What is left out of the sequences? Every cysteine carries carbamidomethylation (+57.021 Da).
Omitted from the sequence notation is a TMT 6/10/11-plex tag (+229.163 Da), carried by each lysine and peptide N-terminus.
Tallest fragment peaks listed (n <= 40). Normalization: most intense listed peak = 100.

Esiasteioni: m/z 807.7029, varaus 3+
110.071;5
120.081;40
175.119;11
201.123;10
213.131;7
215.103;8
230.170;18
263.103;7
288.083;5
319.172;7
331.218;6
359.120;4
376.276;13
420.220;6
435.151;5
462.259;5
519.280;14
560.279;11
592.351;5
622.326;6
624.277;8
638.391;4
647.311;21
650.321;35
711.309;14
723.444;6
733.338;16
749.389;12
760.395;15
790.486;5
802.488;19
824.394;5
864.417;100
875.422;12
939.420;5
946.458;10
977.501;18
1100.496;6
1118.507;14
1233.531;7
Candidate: TMGMVDIFN(deam)GDADLSGM(ox)TGSR, probability 90%
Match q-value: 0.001
Observed mass: 2420.087 Da
Stretches of unproven order: F8-A12, G16-M17, G19-S20
What each peak is: immonium F at 120.08; y1 at 175.12; int(LS) at 201.12; int(VD) at 215.10; tag ion at 230.17; int(FN(deam)) at 263.10; int(N(deam)GD) at 288.08; y3 at 319.17; b1 at 331.22; int(N(deam)GDA) at 359.12; y4 at 420.22; int(FN(deam)GD) at 435.15; b2 at 462.26; b3 at 519.28; y6-CH4SO at 560.28; a4 at 622.33; y6 at 624.28; y7-CH4SO at 647.31; b4 at 650.32; y7 at 711.31; b5 at 749.39; y8-CH4SO at 760.40; y8 at 824.39; b6 at 864.42; y9-CH4SO at 875.42; y9 at 939.42; y10-CH4SO at 946.46; b7 at 977.50; y12-CH4SO at 1118.51; y13-CH4SO at 1233.53

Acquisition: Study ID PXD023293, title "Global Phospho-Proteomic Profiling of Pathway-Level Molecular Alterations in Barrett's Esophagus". Material from Homo sapiens was analysed. The sample: material: esophageal biopsy; multiplexed: Barrett's esophagus, paired adjacent normal and non-Barrett's control biopsies. Digestion enzyme: trypsin. Note that the instrument was Q Exactive HF-X. Note that fragments of known charge are reported as if singly charged.